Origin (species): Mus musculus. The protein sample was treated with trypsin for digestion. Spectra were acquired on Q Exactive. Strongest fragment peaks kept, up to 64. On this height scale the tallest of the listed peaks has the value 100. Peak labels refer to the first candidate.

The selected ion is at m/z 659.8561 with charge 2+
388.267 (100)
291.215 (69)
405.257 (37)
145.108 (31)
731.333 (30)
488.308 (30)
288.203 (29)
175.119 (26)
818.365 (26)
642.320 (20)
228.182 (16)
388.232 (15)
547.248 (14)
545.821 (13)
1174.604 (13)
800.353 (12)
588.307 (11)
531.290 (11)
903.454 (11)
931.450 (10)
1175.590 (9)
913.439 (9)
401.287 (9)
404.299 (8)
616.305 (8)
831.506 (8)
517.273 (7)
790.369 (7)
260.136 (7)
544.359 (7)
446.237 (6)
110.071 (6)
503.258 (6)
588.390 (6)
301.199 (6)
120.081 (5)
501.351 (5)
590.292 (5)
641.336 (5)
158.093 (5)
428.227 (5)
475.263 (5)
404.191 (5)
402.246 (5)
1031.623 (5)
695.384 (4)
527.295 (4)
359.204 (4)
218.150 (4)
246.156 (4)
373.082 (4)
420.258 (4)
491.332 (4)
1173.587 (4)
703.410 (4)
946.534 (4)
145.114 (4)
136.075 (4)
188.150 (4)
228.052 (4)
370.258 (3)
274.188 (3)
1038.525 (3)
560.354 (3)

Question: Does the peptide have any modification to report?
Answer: Yes, modified as follows: acetylation on the N-terminus, an iTRAQ 4-plex tag on K4 and an iTRAQ 4-plex tag on K9.

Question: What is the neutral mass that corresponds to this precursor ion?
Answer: Evaluating 2 × (m/z − 1.00728) gives 1317.698 Da.

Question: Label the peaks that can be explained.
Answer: 388.267 = y2, 291.215 = y1, 145.108 = cleaved tag, 731.333 = b5, 488.308 = y6++, 818.365 = b6, 388.232 = int(DK[+144.1021]), 545.821 = y7++, 800.353 = b6-H2O, 588.307 = a4, 903.454 = a7, 931.450 = b7, 913.439 = b7-H2O, 616.305 = b4, 790.369 = a6, 503.258 = int(DDK[+144.1021]), 588.390 = y4, 501.351 = y3, 590.292 = int(DK[+144.1021]DS), 475.263 = int(K[+144.1021]DS), 703.410 = y5, 370.258 = y2-H2O, 274.188 = y1-NH3

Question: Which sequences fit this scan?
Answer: [+42.0106]-ADDK[+144.1021]DSLPK[+144.1021] [0.99]

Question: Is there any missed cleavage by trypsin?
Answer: Missed cleavages: 1; C-terminal to K4.

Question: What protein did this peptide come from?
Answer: Predicted gene, 58354 (Gm58354, A0AAQ4VMW9), residues 2 to 10.

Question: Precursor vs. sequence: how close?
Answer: Referenced to the computed m/z of 659.8583, the error is -3.3 ppm.

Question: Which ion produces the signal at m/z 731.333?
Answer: The peak at m/z 731.333 is the ion b5, which here means the first 5 residues (ADDKD), charge 1+.